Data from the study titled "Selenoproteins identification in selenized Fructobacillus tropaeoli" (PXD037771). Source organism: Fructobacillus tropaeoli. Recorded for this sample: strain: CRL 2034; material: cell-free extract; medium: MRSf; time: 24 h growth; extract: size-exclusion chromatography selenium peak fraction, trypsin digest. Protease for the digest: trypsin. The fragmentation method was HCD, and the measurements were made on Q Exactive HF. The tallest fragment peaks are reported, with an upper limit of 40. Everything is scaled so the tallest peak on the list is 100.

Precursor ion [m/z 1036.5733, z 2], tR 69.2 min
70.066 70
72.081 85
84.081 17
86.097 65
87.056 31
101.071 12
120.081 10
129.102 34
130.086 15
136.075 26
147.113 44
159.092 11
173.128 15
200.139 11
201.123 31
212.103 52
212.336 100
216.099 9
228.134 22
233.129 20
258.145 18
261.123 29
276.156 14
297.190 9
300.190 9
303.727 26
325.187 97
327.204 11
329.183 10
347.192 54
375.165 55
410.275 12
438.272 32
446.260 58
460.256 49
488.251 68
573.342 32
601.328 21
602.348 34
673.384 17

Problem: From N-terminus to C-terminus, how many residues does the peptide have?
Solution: 20 residues.

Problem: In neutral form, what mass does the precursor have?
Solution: Take the m/z, subtract 1.00728, multiply what remains by 2, and you get 2071.132 Da.

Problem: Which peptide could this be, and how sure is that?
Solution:
  YPNLISQLSQGVVAGVVAEK [99%]

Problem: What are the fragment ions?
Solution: y1 = 147.113 | y2 = 276.156 | y3 = 347.192 | y4 = 446.260 | y6 = 602.348 | y7 = 673.384 | b2 = 261.123 | b3 = 375.165 | b4 = 488.251 | b5 = 601.328 | y1-H2O = 129.102 | y1-NH3 = 130.086 | y2-H2O = 258.145 | y3-H2O = 329.183 | a2 = 233.129 | a4 = 460.256 | a5 = 573.342 | internal-IS-CO = 173.128 | internal-NL-CO = 200.139 | internal-IS = 201.123 | internal-PN = 212.103 | internal-SQ = 216.099 | internal-NL = 228.134 | internal-PNL = 325.187 | internal-GVVA = 327.204 | internal-PNLI = 438.272 | imm(P) = 70.066 | imm(V) = 72.081 | imm(K-NH3) = 84.081 | imm(L/I) = 86.097 | imm(N) = 87.056 | imm(Q) = 101.071 | imm(Y) = 136.075

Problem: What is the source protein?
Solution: Periplasmic component/domain (HisJ) (R53137_KAKDMLNK_00545, A0ABN9YSE5), residues 192 to 211; number of other genes with the same peptide: 1.